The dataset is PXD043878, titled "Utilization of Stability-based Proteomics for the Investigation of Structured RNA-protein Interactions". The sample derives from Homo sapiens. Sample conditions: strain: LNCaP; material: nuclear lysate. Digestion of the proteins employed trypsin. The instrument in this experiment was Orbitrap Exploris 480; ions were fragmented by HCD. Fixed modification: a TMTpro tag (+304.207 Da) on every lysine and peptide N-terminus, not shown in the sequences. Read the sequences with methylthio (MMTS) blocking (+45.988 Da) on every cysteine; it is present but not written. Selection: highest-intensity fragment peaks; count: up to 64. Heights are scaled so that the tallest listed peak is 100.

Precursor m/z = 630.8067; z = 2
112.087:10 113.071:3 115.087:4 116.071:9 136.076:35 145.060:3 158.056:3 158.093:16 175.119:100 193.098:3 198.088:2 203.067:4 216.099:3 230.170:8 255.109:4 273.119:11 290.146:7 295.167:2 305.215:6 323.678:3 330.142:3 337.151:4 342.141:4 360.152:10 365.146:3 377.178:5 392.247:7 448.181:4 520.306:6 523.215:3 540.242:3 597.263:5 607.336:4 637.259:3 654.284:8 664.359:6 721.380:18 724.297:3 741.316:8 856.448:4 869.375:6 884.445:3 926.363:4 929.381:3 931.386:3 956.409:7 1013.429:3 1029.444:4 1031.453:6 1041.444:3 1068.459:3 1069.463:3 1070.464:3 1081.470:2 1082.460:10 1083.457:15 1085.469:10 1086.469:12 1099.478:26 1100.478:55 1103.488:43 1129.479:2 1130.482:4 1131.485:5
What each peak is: 175.119 -> y1 | 290.146 -> y2 | 377.178 -> y3 | 540.242 -> y4 | 597.263 -> y5 | 654.284 -> y6 | 741.316 -> y7 | 869.375 -> y8 | 392.247 -> b1 | 520.306 -> b2 | 607.336 -> b3 | 664.359 -> b4 | 721.380 -> b5 | 884.445 -> b6 | 158.093 -> y1-NH3 | 273.119 -> y2-NH3 | 360.152 -> y3-NH3 | 523.215 -> y4-NH3 | 637.259 -> y6-NH3 | 856.448 -> a6 | 145.060 -> int SG | 198.088 -> int QS-H2O | 203.067 -> int SD | 216.099 -> int QS | 330.142 -> int QSGG | 365.146 -> int SGGY | 112.087 -> imm R-NH3 | 136.076 -> imm Y | 305.215 -> whole tag
Best candidate: SQSGGYSDR, 0.99
Mods: only the fixed ones | Calculated mass: 1259.6067 Da | Error: -6.2 ppm | Matched intensity: 52% | Cleavages seen: 8 of 8 | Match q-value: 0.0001 | Source protein: Cold-inducible RNA-binding protein (CIRBP, Q14011) | Residues: 146-154 | Protein's organism: Homo sapiens | Residues the ladder does not order: none